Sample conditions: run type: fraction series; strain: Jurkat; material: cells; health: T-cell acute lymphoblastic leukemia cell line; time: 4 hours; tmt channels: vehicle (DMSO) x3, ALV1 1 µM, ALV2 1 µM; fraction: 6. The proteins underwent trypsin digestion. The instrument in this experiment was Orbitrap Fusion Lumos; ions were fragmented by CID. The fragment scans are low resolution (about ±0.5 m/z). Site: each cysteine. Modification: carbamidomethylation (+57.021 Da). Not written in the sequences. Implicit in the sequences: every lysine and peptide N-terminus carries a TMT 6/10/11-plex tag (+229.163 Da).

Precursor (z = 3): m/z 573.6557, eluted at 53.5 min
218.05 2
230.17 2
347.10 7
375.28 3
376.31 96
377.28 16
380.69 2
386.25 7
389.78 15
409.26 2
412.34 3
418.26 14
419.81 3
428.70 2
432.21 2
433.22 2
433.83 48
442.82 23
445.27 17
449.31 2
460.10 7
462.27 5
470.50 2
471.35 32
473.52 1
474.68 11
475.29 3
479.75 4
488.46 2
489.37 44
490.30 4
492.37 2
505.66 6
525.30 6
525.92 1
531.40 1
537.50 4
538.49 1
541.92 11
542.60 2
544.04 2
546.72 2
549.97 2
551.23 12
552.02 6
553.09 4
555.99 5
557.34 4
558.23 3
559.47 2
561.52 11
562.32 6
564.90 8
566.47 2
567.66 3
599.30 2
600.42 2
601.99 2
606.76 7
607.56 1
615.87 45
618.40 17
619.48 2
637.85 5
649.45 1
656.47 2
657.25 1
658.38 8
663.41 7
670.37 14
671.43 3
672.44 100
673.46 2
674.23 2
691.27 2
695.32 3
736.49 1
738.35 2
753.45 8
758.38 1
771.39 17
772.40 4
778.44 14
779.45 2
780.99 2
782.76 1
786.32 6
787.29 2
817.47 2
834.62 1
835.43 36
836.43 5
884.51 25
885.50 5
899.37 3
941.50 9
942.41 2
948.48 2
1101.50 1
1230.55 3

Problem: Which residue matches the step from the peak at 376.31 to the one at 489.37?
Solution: They sit 113.06 apart, and that matches leucine or isoleucine (L/I) (residue mass 113.08).

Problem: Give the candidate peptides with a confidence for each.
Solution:
* SQPGATIGCEIK [99%]

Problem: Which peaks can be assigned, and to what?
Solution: 376.31 = y1, 377.28 = y1 M+1, 386.25 = b6²⁺, 389.78 = y4²⁺, 418.26 = y5²⁺, 433.83 = b7-H2O²⁺, 442.82 = b7²⁺, 445.27 = b2, 462.27 = b8-H2O²⁺, 471.35 = b8²⁺ or y2-H2O, 474.68 = y6²⁺, 489.37 = y2, 490.30 = y2 M+1, 551.23 = b9²⁺, 615.87 = b10²⁺, 618.40 = y3, 619.48 = y3 M+1, 637.85 = y10²⁺, 670.37 = b5, 671.43 = b5 M+1, 672.44 = b11²⁺, 753.45 = b6-H2O, 771.39 = b6, 772.40 = b6 M+1, 778.44 = y4, 779.45 = y4 M+1, 817.47 = y5-H2O, 835.43 = y5, 836.43 = y5 M+1, 884.51 = b7, 885.50 = b7 M+1, 941.50 = b8, 942.41 = b8 M+1, 1101.50 = b9, 1230.55 = b10

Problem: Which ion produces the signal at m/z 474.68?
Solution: Peak m/z 474.68 -> y6²⁺: the last 6 residues (IGCEIK), charge 2+.

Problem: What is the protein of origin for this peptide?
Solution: PHD finger protein 6 (PHF6, Q8IWS0), residues 284 to 295.

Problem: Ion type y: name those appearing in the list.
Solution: y1, y2, y3, y4, y5, y6 and y10.